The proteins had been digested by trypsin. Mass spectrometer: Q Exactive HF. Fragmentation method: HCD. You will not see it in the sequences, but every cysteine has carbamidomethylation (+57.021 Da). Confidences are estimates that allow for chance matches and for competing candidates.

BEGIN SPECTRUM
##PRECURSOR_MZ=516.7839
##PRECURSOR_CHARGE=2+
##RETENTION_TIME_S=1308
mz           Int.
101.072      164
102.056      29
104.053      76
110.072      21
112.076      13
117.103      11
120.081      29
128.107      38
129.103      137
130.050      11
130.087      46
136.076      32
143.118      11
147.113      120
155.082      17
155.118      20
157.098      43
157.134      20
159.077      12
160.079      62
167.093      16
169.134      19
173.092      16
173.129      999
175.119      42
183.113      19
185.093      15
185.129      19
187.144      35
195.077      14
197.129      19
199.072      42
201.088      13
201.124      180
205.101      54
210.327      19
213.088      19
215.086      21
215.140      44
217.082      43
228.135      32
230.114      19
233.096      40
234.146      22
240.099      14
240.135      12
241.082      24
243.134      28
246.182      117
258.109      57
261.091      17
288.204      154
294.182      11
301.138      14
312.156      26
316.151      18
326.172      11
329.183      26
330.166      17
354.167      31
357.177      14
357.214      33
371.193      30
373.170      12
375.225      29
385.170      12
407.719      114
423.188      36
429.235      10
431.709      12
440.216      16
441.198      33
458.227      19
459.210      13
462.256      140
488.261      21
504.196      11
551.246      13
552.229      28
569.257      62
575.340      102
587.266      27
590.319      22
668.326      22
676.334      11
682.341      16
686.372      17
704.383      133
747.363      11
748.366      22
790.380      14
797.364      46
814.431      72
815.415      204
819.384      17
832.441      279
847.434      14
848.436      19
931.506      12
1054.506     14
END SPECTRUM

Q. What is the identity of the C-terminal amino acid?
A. Lysine, K.

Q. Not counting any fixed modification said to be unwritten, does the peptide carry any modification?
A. No, none.

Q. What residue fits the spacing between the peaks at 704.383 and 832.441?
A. gap=128.058; residue=glutamine (Q); residue mass=128.059

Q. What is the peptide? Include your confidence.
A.
#1 TVQELSEVK (99%)

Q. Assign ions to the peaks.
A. 147.113: y1, 246.182: y2, 375.225: y3, 462.256: y4, 575.340: y5, 704.383: y6, 832.441: y7, 931.506: y8, 201.124: b2, 329.183: b3, 458.227: b4, 129.103: y1-H2O, 130.087: y1-NH3, 357.214: y3-H2O, 686.372: y6-H2O, 814.431: y7-H2O, 815.415: y7-NH3, 407.719: y7-H2O^2+, 183.113: b2-H2O, 312.156: b3-NH3, 440.216: b4-H2O, 441.198: b4-NH3, 173.129: a2, 199.072: int(SE-H2O), 215.140: int(EL-CO), 217.082: int(SE), 228.135: int(VQ), 230.114: int(QE-CO), 240.099: int(QE-H2O), 243.134: int(EL), 258.109: int(QE), 316.151: int(SEV), 330.166: int(ELS), 357.177: int(VQE), 371.193: int(QEL), 429.235: int(LSEV), 459.210: int(ELSE), 101.072: imm. Q, 102.056: imm. E

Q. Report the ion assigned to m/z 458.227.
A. m/z 458.227 represents b4, namely the first 4 residues (TVQE), charge 1+.